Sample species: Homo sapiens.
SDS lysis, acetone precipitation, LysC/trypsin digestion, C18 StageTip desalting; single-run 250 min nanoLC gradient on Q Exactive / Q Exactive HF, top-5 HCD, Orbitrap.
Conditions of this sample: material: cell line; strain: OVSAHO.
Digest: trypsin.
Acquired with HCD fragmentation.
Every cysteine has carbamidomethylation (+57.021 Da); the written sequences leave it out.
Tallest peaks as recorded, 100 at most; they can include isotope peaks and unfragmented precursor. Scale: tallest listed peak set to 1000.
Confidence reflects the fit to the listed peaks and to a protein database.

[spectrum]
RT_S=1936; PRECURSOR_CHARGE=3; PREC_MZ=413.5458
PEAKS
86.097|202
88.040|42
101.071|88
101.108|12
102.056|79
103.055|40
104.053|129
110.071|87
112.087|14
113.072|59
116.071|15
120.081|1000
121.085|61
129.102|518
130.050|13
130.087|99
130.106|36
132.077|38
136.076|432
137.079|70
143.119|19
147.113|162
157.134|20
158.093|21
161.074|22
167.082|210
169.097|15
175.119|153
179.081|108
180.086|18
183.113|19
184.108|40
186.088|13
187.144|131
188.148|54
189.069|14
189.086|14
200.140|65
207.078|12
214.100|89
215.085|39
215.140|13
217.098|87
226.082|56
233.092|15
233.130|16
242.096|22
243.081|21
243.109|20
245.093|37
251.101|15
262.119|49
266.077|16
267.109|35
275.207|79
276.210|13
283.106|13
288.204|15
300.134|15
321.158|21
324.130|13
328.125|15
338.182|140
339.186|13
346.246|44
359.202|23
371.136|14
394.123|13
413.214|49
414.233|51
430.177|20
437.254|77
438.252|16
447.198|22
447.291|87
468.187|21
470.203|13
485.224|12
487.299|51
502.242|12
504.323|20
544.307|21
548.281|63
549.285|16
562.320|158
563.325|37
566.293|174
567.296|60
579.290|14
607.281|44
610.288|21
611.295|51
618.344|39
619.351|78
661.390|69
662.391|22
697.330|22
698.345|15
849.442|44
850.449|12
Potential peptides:
- FNQGMVDTAKK, probability 0.99
Formula: C53H87N15O17S | Mass error: +2.5 ppm | Bonds covered: 9 of 10 | Observed mass: 1237.616 Da | Residues the ladder does not order: F1-N2
Assignments: y1 = 147.11, y2 = 275.21, y3 = 346.25, y4 = 447.29, y5 = 562.32, y6 = 661.39, y8 = 849.44, b2 = 262.12, b4 = 447.20, y1-H2O = 129.10, y1-NH3 = 130.09, y5-H2O = 544.31, b2-NH3 = 245.09, b4-NH3 = 430.18, immonium D = 88.04, immonium Q = 101.07, immonium K = 101.11, immonium M = 104.05, immonium F = 120.08, immonium F isotope = 121.09, y1-H2O isotope = 130.11, y2 isotope = 276.21, y5 isotope = 563.33, y6 isotope = 662.39, y8 isotope = 850.45